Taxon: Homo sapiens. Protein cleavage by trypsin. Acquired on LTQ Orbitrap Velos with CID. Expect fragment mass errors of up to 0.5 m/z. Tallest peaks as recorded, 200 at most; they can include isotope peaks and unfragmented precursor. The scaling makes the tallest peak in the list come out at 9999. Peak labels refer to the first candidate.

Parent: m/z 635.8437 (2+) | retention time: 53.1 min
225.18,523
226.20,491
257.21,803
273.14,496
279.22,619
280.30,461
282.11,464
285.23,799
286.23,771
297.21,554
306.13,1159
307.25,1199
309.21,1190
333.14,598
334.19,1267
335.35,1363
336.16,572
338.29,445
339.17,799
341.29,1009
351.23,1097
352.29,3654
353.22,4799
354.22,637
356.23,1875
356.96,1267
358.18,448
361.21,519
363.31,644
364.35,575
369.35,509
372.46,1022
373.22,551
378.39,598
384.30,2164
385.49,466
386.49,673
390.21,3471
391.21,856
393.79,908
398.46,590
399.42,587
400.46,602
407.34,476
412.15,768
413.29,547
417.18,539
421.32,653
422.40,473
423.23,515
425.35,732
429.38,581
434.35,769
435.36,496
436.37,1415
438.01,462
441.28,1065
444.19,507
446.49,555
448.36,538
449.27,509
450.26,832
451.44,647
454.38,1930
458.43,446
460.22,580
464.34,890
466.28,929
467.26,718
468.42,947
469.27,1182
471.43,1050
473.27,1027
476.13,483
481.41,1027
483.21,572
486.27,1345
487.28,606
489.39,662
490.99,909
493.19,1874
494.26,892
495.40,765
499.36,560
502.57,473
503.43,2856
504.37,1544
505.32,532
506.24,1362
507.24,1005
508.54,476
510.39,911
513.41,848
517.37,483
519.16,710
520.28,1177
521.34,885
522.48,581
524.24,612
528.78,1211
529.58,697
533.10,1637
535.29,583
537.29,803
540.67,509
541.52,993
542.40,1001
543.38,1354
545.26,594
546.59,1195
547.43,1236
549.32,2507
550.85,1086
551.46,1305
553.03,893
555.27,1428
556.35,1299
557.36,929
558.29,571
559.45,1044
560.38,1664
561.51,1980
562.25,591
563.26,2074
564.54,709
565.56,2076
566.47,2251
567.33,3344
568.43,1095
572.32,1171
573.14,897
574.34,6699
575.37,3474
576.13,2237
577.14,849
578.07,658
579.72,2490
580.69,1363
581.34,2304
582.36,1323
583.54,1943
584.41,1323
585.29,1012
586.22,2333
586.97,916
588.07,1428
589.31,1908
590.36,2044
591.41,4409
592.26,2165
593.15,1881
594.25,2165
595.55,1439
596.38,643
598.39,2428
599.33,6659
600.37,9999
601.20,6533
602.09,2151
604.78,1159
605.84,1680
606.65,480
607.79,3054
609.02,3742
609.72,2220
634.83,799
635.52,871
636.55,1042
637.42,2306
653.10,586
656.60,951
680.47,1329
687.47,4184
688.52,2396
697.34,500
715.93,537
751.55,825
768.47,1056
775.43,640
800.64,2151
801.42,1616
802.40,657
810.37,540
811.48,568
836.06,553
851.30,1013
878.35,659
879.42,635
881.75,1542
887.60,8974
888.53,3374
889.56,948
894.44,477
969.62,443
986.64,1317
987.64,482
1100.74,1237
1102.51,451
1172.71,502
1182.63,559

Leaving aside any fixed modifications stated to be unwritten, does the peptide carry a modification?
Yes. Present: phosphorylation on Y10.

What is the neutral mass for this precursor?
1269.673 Da = 2 × (m/z − 1.00728).

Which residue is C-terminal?
Residue: lysine (K).

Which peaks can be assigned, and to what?
257.21 a3, 285.23 b3, 384.30 b4, 385.49 b4 isotope, 390.21 y2, 391.21 y2 isotope, 454.38 b5-NH3, 471.43 b5, 486.27 y3-NH3, 503.43 y3, 566.47 b6-H2O, 574.34 y4, 680.47 b7-NH3, 687.47 y5, 688.52 y5 isotope, 751.55 b8-NH3, 768.47 b8, 887.60 y7, 888.53 y7 isotope, 969.62 y8-NH3, 986.64 y8, 987.64 y8 isotope, 1100.74 y9

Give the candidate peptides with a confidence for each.
VANVSLLALY(+79.97)K (confidence 99%)

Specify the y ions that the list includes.
y2, y3, y4, y5, y7, y8 and y9.

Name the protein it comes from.
Small ribosomal subunit protein uS12 (RPS23, P62266), residues 125 to 135.

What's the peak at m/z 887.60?
Assignment for m/z 887.60: y7, i.e. the last 7 residues (SLLALYK), charge 1+.

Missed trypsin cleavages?
There are none.